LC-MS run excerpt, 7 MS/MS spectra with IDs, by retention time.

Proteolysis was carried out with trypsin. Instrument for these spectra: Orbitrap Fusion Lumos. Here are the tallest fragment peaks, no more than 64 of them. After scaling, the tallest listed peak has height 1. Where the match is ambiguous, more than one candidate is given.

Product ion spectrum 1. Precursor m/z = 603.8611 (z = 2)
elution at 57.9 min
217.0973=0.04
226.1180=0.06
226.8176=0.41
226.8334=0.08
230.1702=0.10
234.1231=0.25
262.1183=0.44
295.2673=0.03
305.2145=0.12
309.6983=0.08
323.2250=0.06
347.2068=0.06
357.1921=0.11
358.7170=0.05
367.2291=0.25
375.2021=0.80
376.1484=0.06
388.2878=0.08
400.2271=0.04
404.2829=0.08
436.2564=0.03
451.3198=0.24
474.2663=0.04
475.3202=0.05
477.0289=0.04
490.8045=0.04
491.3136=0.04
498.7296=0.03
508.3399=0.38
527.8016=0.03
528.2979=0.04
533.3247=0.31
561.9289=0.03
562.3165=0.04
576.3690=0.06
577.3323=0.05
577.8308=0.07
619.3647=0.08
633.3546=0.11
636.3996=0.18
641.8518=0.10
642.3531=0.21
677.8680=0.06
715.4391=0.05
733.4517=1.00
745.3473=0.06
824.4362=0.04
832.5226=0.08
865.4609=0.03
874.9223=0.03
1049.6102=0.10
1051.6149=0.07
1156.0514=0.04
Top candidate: NFLVPQGK(tmtpro)
Estimated confidence: 99%
Not ruled out: none close
Calculated monoisotopic mass: 1205.7093 Da
Neutral mass: 1205.708 Da
Stretches of unproven order: N1-F2
Ion assignments:
y1	451.32
y2	508.34
y3	636.40
y4	733.45
y4++	367.23
y5	832.52
b2	262.12
b3	375.20
b4	474.27
y2-NH3	491.31
y4-H2O	715.44
y4-NH3++	358.72
b3-H2O	357.19
a2	234.12
a3	347.21
int PQ	226.12
whole tag	305.21

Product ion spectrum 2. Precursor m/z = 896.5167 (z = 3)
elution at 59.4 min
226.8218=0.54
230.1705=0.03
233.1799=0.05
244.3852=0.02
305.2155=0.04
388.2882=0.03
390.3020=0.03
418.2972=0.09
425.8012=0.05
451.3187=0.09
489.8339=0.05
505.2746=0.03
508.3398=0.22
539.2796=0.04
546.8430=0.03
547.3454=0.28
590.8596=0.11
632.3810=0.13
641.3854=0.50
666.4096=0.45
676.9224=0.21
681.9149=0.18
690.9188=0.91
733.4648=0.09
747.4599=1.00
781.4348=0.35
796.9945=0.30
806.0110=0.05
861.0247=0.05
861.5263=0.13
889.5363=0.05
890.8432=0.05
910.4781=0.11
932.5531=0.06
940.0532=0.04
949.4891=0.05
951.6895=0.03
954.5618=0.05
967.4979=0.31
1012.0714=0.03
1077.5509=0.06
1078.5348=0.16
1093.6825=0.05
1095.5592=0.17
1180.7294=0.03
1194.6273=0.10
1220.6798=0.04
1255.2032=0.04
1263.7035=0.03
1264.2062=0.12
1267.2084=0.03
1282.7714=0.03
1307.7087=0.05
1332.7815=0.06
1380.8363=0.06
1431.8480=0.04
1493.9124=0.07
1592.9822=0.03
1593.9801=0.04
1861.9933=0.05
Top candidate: (tmtpro)-IK(tmtpro)GADSTVLVQGEN(deam)GTGK(tmtpro)
Estimated confidence: 99%
Not ruled out: none close
Calculated monoisotopic mass: 2686.5323 Da
Neutral mass: 2686.528 Da
Stretches of unproven order: G3-A4, G15-T16
Ion assignments:
y1	451.32
y2	508.34
y4	666.41
y5	781.43
y6	910.48
y7	967.50
y8	1095.56
y9	1194.63
y10	1307.71
b1	418.30
b2++	425.80
b4++	489.83
b5	1093.68
b5++	547.35
b6++	590.86
b7++	641.39
b8	1380.84
b8++	690.92
b9	1493.91
b9++	747.46
b10	1592.98
b10++	796.99
b11++	861.02
b12++	889.54
y7-H2O	949.49
y8-H2O	1077.55
y8-NH3	1078.53
y8-H2O++	539.28
b7-H2O++	632.38
b8-H2O++	681.91
a1	390.30
precursor-NH3+++	890.84
whole tag	305.22
b10 isotope	1593.98

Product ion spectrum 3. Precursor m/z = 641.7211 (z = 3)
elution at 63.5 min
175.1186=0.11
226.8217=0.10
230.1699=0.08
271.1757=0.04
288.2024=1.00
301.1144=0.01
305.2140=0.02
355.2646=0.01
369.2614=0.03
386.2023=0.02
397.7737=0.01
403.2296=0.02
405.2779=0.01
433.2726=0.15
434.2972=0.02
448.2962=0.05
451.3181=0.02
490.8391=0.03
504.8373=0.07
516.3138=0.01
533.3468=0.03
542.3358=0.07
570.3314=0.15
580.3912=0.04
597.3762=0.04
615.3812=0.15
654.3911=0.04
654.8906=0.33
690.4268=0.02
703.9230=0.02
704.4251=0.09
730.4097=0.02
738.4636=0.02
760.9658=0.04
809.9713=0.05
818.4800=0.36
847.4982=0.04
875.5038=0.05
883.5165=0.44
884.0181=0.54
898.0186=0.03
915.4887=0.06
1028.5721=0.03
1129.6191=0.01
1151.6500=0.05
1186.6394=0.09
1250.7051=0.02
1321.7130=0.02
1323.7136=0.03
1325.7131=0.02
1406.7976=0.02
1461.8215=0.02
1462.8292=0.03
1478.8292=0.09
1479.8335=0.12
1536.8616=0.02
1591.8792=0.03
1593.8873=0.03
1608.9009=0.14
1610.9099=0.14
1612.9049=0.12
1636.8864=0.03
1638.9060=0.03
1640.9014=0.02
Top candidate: (tmtpro)-K(tmtpro)GTLGQDVIDIR
Estimated confidence: 99%
Not ruled out: none close
Calculated monoisotopic mass: 1922.1446 Da
Neutral mass: 1922.141 Da
Cleavage: one end was not made by the enzyme
Stretches of unproven order: none
Ion assignments:
y1	175.12
y2	288.20
y3	403.23
y4	516.31
y5	615.38
y6	730.41
y8	915.49
y9	1028.57
y10	1129.62
y11	1186.64
b1++	369.26
b2++	397.77
b3++	448.30
b4++	504.84
b5++	533.35
b6++	597.38
b7++	654.89
b8++	704.43
b9++	760.97
b10++	818.48
y2-NH3	271.18
y3-NH3	386.20
b10-NH3++	809.97
int GQD	301.11
whole tag	305.21

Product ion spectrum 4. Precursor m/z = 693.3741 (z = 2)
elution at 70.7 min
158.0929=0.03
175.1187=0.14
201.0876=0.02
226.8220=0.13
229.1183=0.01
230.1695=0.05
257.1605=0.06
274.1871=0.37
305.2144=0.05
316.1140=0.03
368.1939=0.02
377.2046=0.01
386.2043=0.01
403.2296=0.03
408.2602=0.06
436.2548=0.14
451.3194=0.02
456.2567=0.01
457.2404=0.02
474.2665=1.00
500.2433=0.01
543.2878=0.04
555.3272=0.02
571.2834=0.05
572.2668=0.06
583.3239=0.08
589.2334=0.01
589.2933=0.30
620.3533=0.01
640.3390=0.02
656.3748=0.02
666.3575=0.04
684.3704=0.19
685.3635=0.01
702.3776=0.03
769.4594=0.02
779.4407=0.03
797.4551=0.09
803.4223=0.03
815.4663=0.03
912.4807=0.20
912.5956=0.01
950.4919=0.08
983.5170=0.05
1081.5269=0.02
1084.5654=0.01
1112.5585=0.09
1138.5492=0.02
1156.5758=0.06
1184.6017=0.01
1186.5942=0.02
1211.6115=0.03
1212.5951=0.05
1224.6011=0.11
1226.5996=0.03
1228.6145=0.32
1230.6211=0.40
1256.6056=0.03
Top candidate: (tmtpro)-MFTIN(deam)AEVR
Estimated confidence: 99%
Not ruled out: none close
Calculated monoisotopic mass: 1384.7345 Da
Neutral mass: 1384.734 Da
Stretches of unproven order: none
Ion assignments:
y1	175.12
y2	274.19
y3	403.23
y4	474.27
y5	589.29
y6	702.38
y7	803.42
y8	950.49
b1	436.25
b2	583.32
b3	684.37
b4	797.46
b5	912.48
b6	983.52
b7	1112.56
y1-NH3	158.09
y2-NH3	257.16
y3-NH3	386.20
y4-H2O	456.26
y4-NH3	457.24
y5-H2O	571.28
y5-NH3	572.27
b3-H2O	666.36
b4-H2O	779.44
a1	408.26
a2	555.33
a3	656.37
a4	769.46
a7	1084.57
int AE	201.09
int IN(deam)	229.12
int N(deam)AE	316.11
whole tag	305.21

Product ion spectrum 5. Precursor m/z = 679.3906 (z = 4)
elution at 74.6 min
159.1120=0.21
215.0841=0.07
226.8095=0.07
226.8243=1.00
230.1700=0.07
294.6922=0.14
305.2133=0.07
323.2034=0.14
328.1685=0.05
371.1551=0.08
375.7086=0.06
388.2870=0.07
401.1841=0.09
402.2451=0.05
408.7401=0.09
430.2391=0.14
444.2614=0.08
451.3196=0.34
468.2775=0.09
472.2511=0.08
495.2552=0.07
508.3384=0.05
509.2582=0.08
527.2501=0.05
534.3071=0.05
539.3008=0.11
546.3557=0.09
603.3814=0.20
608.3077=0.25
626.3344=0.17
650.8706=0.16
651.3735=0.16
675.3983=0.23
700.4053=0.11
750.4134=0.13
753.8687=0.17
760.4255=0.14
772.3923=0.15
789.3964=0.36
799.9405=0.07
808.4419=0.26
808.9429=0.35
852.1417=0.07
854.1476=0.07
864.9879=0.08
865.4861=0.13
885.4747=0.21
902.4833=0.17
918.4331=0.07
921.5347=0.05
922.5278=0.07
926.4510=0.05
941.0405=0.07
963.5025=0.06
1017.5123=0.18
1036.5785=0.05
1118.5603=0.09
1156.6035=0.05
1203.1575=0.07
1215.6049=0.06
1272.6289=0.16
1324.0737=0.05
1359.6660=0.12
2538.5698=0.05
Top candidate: (tmtpro)-YLDDK(tmtpro)GVSEILIN(deam)GHK(tmtpro)
Estimated confidence: 90%
Not ruled out: none close
Calculated monoisotopic mass: 2713.5472 Da
Neutral mass: 2713.533 Da
Stretches of unproven order: D3-G6, S8-E9
Ion assignments:
y1	451.32
y2++	294.69
y3++	323.20
y4	760.43
y14++++	534.31
b1	468.28
b6++	650.87
b7++	700.41
b9++	808.44
b10++	864.99
b11++	921.53
whole tag	305.21
b6++ isotope	651.37
b9++ isotope	808.94
b10++ isotope	865.49

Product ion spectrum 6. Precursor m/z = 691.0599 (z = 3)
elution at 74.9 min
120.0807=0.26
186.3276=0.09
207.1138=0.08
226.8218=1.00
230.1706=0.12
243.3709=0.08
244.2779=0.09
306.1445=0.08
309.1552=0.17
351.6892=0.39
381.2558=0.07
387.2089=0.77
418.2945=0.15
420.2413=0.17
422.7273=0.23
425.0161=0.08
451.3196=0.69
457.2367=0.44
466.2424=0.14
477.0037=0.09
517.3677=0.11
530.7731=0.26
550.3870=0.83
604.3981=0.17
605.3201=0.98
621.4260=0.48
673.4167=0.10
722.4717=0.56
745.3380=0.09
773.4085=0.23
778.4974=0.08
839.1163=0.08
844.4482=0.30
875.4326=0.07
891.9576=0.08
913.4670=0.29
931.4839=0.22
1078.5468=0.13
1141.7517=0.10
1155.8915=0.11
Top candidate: (tmtpro)-N(deam)GQPAASFASLTAVK(tmtpro)
Estimated confidence: 99%
Not ruled out: none close
Calculated monoisotopic mass: 2070.1607 Da
Neutral mass: 2070.158 Da
Stretches of unproven order: G2-Q3, P4-A5, A9-L11
Ion assignments:
y1	451.32
y2	550.39
y3	621.43
y4	722.47
b1	420.24
b3	605.32
b5	773.41
b6	844.45
b7	931.48
b8	1078.55
y3-NH3	604.40
b7-H2O	913.47
int ASF	306.14
imm F	120.08

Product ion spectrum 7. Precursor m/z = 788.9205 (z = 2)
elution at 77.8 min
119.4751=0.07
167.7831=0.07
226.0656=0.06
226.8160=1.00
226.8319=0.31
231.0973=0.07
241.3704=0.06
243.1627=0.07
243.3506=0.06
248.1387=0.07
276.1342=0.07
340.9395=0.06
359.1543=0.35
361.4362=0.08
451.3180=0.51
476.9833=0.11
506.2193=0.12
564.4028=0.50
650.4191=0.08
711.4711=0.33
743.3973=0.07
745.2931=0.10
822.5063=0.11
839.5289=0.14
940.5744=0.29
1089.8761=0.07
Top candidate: TEQFMTQFLK(tmtpro)
Estimated confidence: 99%
Not ruled out: none close
Calculated monoisotopic mass: 1575.8292 Da
Neutral mass: 1575.826 Da
Stretches of unproven order: T1-E2
Ion assignments:
y1	451.32
y2	564.40
y3	711.47
y4	839.53
y5	940.57
b2	231.10
b3	359.15
b4	506.22
y4-NH3	822.51
int QF-CO	248.14
int QF	276.13